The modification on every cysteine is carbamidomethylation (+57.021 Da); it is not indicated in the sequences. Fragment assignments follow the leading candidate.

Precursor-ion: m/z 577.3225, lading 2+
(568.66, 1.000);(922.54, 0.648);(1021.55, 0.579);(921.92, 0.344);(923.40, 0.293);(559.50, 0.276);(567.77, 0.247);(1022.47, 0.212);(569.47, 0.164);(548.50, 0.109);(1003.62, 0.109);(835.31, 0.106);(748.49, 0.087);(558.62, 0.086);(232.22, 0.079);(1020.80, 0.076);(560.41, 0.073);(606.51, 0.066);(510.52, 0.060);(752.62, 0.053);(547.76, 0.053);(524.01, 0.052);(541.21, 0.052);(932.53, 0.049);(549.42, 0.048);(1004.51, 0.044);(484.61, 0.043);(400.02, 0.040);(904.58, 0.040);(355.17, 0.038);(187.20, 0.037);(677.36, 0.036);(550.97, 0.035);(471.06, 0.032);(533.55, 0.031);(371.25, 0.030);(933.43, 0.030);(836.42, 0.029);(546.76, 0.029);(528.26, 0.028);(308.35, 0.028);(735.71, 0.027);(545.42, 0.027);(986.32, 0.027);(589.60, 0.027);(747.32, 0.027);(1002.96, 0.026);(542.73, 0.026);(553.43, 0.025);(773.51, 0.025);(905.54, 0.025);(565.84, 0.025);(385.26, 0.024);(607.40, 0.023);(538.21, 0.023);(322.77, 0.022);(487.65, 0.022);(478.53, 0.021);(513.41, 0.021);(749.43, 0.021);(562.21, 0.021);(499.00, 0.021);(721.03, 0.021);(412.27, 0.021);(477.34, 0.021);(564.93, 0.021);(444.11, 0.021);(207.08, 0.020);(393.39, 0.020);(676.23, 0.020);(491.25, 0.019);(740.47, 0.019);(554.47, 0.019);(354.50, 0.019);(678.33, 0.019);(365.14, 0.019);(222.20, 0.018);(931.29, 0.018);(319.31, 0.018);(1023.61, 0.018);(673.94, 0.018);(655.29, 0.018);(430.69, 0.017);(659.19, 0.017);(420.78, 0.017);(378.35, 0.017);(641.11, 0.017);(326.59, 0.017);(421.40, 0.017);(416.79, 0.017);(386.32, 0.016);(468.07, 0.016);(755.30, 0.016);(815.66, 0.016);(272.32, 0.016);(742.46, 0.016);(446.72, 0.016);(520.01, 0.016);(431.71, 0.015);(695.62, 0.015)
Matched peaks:
548.50	y4
677.36	y5
748.49	y6
835.31	y7
922.54	y8
1021.55	y9
232.22	b2
477.34	b5
606.51	b6
932.53	b8
1003.62	b9
568.66	prec-H2O^2
549.42	y4+i
607.40	b6+i
678.33	y5+i
749.43	y6+i
836.42	y7+i
923.40	y8+i
933.43	b8+i
1022.47	y9+i
Assignment: K[Label:2H(4)]VSSAEYYAK[Label:2H(4)]
Probability correct: 99%
Other possibilities: nothing close
Formula: C52H72[2H]8N12O17
Calculated monoisotopic mass: 1152.6267 Da
Matched intensity: 54%
Bonds covered: 8 of 9
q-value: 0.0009
From protein: Large ribosomal subunit protein uL13A (RPL16A, P26784)
Location: 161-170
Taxon: Saccharomyces cerevisiae
Neutral mass: 1152.630 Da
Residues whose order the peaks leave open: none

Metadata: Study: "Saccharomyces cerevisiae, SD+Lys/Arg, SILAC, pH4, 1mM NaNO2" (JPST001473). Taxon: Saccharomyces cerevisiae. Recorded for this sample: material: whole cells; medium: SD medium pH 4.0 with arginine and lysine; time: 1 h; extract: SDS-PAGE gel slice, trypsin digest; silac mix: light untreated control and heavy 1 mM NaNO2. enzyme=trypsin. MS/MS on LTQ Orbitrap, fragmentation by CID. MS2 resolution: low (0.5 m/z tolerance).